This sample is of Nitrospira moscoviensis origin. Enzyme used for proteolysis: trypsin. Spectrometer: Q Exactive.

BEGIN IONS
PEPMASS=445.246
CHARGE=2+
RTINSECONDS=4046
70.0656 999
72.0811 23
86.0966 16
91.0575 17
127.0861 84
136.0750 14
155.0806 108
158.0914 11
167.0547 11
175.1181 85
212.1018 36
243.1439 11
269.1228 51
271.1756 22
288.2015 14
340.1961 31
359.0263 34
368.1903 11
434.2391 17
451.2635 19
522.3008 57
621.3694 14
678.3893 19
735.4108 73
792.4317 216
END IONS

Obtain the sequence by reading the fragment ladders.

Neutral precursor mass: 888.477 Da, from m/z 445.246 at charge 2+.

Reading from the C-terminal end, the y series starts at water plus a proton (19.018):
y1 175.1181: +156.1003 = R
y2 288.2015: +113.0834 = L/I
y3 451.2635: +163.0620 = Y
y4 522.3008: +71.0373 = A
y5 621.3694: +99.0686 = V
y6 678.3893: +57.0199 = G
y7 735.4108: +57.0215 = G
y8 792.4317: +57.0209 = G
MH+ exceeds the last y ion by 97.05, corresponding to P

b ions in order from the N-terminus, measured from a proton (1.007):
b2 155.0806: +154.0733 = possibly G + P (order not shown)
b3 212.1018: +57.0212 = G
b4 269.1228: +57.0210 = G
b5 368.1903: +99.0675 = V

The spectrum matches PGGGVAYLR, whose calculated mass is 888.482 Da. These steps cannot tell L from I.

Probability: 99%
Peak labels: [(70.0656, "immonium P"), (72.0811, "immonium V"), (86.0966, "immonium L/I"), (127.0861, "a2"), (136.0750, "immonium Y"), (155.0806, "b2"), (158.0914, "y1-NH3"), (175.1181, "y1"), (212.1018, "b3"), (269.1228, "b4"), (271.1756, "y2-NH3"), (288.2015, "y2"), (340.1961, "a5"), (368.1903, "b5"), (434.2391, "y3-NH3"), (451.2635, "y3"), (522.3008, "y4"), (621.3694, "y5"), (678.3893, "y6"), (735.4108, "y7"), (792.4317, "y8")]